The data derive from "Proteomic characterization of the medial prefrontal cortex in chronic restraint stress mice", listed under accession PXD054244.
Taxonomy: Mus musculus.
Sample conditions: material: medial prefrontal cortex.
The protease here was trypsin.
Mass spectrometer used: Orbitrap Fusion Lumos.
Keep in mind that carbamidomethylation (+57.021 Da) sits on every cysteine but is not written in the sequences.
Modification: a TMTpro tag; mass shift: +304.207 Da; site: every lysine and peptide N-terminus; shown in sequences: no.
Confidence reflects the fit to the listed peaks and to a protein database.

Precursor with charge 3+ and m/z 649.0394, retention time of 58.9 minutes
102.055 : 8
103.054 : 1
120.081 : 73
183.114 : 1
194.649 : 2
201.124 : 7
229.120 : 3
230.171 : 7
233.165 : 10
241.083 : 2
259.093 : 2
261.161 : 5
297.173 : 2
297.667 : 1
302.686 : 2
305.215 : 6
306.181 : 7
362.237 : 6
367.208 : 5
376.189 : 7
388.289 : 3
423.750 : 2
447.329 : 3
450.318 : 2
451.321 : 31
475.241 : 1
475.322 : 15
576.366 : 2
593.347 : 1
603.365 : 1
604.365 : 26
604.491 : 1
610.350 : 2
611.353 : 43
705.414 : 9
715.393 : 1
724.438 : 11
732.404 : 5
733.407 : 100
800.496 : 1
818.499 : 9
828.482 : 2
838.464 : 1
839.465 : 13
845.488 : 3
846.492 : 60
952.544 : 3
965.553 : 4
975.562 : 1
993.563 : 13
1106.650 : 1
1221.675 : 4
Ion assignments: y1 +K = 451.321; y2 +C = 611.353; y2 2+ = 306.181; y3 +L = 724.438; y4 +D = 839.465; y5 +L = 952.544; b1 +G = 362.237; b2 +I = 475.322; b3 +E = 604.365; b4 +E = 733.407; b5 +L = 846.492; b6 +F = 993.563; b7 +L = 1106.650; b8 +D = 1221.675; y2-H2O = 593.347; y2-NH3 2+ = 297.667; b4-H2O = 715.393; b5-H2O = 828.482; a2 = 447.329; a3 = 576.366; a4 = 705.414; a5 = 818.499; internal-LD-CO = 201.124; internal-LD = 229.120; internal-LF-CO = 233.165; internal-EE-H2O = 241.083; internal-EE = 259.093; internal-LF = 261.161; internal-FLD = 376.189; immonium E = 102.055; immonium F = 120.081; whole tag = 305.215
Ranking: {"GIEELFLDLCK": "99%"}
Mods: only the fixed ones
Share of listed intensity explained: 91%
Backbone bonds with an ion: 10 of 10
Taxon: Mus musculus
Measured neutral mass: 1944.096 Da